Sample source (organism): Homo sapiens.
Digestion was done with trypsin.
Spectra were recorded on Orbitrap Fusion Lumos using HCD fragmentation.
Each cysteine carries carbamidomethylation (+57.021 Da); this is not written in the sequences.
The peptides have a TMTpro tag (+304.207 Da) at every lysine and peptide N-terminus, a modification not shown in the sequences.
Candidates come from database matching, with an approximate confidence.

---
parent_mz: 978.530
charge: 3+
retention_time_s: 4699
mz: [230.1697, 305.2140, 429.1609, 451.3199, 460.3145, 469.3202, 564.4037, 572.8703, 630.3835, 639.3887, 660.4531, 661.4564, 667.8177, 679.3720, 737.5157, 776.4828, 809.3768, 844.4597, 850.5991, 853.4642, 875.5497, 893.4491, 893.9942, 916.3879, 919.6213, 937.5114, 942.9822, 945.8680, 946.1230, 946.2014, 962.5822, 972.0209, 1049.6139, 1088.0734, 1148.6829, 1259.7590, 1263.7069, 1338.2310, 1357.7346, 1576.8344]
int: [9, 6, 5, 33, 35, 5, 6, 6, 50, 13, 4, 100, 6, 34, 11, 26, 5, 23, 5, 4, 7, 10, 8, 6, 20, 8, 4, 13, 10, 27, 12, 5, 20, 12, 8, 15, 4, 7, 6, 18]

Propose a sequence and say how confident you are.
KLS[+79.9663]PQDPSEDVSSVDPLK
Confidence: secure

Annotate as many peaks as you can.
[(305.2140, "whole tag"), (429.1609, "DPSE internal"), (451.3199, "y_1"), (460.3145, "b_3-H3PO4 2+"), (564.4037, "y_2"), (572.8703, "b_5-H3PO4 2+"), (630.3835, "b_6-H3PO4 2+"), (661.4564, "y_3"), (679.3720, "b_6 2+"), (737.5157, "b_1"), (776.4828, "y_4"), (844.4597, "b_10-H3PO4 2+"), (850.5991, "b_2"), (875.5497, "y_5"), (893.4491, "b_10 2+"), (893.9942, "b_11-H3PO4 2+"), (919.6213, "b_3-H3PO4"), (937.5114, "b_12-H3PO4 2+"), (942.9822, "b_11 2+"), (945.8680, "parent-H3PO4 3+"), (946.2014, "parent-H3PO4 3+ iso1"), (962.5822, "y_6"), (1049.6139, "y_7"), (1088.0734, "b_15-H3PO4 2+"), (1148.6829, "y_8"), (1259.7590, "b_6-H3PO4"), (1263.7069, "y_9"), (1357.7346, "b_6"), (1576.8344, "y_12")]

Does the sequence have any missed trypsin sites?
Cleavage did not occur after K1; the total is 1.

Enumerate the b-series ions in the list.
b1, b2, b6, b10 and b11.

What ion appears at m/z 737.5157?
What appears at m/z 737.5157 is b_1, namely the first residue (K), charge 1+.

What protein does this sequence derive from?
HCLS1-binding protein 3 (HS1BP3, Q53T59), residues 247 to 264.